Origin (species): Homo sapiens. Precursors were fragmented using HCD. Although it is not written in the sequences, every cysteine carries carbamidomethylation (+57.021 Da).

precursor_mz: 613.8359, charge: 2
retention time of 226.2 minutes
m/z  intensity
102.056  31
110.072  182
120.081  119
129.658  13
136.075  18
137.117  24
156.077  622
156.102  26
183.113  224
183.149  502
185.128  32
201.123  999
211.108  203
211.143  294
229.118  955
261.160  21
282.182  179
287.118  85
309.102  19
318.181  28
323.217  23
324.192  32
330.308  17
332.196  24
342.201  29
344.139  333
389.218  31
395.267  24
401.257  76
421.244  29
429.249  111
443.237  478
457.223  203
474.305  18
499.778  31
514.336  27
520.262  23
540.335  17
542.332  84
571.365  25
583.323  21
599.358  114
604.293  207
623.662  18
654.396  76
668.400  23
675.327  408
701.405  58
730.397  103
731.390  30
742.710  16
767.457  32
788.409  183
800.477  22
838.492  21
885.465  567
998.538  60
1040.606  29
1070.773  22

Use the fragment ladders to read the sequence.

The precursor m/z of 613.8359 at charge 2+ translates to a neutral mass of 1225.657 Da.

y series (read from the C-terminus; start 19.018, water plus a proton):
y1 156.077: +137.059 = H
y2 287.118: +131.041 = M
y3 344.139: +57.021 = G
y4 457.223: +113.084 = L/I
y5 604.293: +147.070 = F
y6 675.327: +71.034 = A
y7 788.409: +113.082 = L/I
y8 885.465: +97.056 = P
From the final y ion to the full peptide (MH+): 341.20 = a stretch that the mass alone does not identify

b ladder, starting at 1.007 for a proton, read from the N-terminus:
b2 229.118: +228.111 = possibly D + L/I, or E + V, or M + P (order not shown)
b3 342.201: +113.083 = L/I

So far the sequence reads [gap 228.111]LPLAFLGMH, with masses in place of the unread parts. Mass does not tell L from I, so L stands for either.

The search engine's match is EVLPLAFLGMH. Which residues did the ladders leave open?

The gap of 228.111 is EV, calculated 228.111.
Peptide mass: 1225.653 Da (calculated).

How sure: near certain
Fragment annotation: 201.12 is a2, 229.12 is b2, 156.08 is y1, 885.47 is y8, 183.15 is internal LP-CO, 443.24 is y8^2, 675.33 is y6, 344.14 is y3, 211.14 is internal LP, 604.29 is y5, 211.11 is b2-H2O, 457.22 is y4, 788.41 is y7, 110.07 is H immonium, 282.18 is internal PLA, 120.08 is F immonium, 599.36 is internal PLAFLG, 429.25 is internal PLAF, 287.12 is y2, 542.33 is internal PLAFL, 324.19 is b3-H2O, 185.13 is internal LA, 102.06 is a1, 499.78 is y9^2, 389.22 is internal AFLG, 421.24 is b4-H2O, 342.20 is b3, 318.18 is internal FLG, 395.27 is internal LPLA, 332.20 is internal LAF, 261.16 is internal FL